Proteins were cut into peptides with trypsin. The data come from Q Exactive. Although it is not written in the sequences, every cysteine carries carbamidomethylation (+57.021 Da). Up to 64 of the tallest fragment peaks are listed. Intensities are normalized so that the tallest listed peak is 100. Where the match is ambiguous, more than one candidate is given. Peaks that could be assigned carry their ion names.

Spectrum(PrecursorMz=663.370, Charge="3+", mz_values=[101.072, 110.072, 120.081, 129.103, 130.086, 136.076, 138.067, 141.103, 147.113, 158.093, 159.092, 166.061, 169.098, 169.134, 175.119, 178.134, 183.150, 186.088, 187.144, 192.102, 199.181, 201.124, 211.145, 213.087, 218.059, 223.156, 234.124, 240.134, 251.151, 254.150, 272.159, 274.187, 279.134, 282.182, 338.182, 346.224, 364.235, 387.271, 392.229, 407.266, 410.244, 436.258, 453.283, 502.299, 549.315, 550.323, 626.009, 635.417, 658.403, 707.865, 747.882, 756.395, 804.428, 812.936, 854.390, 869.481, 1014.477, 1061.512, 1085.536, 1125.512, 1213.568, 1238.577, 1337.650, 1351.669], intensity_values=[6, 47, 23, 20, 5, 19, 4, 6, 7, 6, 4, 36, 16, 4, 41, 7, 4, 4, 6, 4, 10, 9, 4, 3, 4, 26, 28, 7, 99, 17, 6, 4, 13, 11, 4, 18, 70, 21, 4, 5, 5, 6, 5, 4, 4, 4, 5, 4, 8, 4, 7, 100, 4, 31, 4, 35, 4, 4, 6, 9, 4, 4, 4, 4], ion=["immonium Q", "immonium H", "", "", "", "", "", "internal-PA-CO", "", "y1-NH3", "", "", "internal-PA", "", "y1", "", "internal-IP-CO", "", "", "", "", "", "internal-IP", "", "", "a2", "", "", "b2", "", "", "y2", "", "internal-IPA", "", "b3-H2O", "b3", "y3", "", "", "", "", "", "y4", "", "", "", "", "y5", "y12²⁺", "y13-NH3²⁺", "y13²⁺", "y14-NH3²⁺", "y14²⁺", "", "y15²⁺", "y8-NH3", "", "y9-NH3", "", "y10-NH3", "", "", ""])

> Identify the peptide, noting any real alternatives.
IHLIPALQAEEDRDLVR [99%]

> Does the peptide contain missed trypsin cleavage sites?
Missed cleavages: 1; C-terminal to R13.